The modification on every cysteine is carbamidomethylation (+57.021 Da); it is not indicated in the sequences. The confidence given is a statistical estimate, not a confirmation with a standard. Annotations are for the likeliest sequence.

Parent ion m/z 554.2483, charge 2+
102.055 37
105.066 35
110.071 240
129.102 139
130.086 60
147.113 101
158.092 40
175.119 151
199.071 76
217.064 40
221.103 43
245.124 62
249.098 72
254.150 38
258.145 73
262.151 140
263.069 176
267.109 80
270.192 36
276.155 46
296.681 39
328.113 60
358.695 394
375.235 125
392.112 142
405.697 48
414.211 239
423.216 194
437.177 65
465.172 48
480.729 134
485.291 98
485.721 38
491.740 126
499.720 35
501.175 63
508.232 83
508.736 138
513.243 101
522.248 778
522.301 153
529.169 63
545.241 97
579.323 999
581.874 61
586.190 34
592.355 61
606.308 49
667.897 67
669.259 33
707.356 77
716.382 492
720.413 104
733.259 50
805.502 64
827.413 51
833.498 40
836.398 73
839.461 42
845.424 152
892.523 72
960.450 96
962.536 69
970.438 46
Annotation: 102.055 Imm-E; 110.071 Imm-H; 158.092 y1-NH3+; 175.119 y1+; 199.071 b2-CH4SO+; 245.124 y2-NH3+; 249.098 int. EH-H2O; 262.151 y2+; 263.069 b2+; 267.109 int. EH; 328.113 b3-CH4SO+; 358.695 y6++; 375.235 y3+; 392.112 b3+; 414.211 y7-H2O++; 423.216 y7++; 465.172 b4-CH4SO+; 480.729 y8++; 501.175 a4+; 522.248 prec-CH4SO++; 522.301 y4+; 529.169 b4+; 545.241 prec-H2O++; 579.323 y5+; 586.190 b5+; 669.259 b6-CH4SO+; 716.382 y6+; 733.259 b6+; 827.413 y7-H2O+; 845.424 y7+; 960.450 y8+
Likeliest peptide: M[Oxidation]DEHGFISR, 99%
Mods: oxidation on M1
Chemical formula: C46H70N14O16S
Calculated mass: 1106.4815 Da
Matched intensity: 71%
Bonds covered: 8 of 8
From protein: Heat shock protein beta-3 (HSPB3, Q12988)
Residues: 104-112
Neutral mass: 1106.482 Da
Probably mixed in: RLPPQQIEK (2+, m/z 554.83): 147.113 y1+; 270.192 b2+; 276.155 y2+; 592.355 b5+; 720.413 b6+; 833.498 b7+; 839.461 y7+; 962.536 b8+

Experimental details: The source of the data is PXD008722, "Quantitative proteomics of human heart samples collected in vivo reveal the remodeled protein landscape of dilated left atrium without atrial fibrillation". Sample from Homo sapiens. Recorded for this sample: material: right atrium biopsy; clinical group: mitral valve regurgitation; fraction: 9. Proteolytic enzyme: trypsin. How were the spectra acquired? On Q Exactive, using HCD.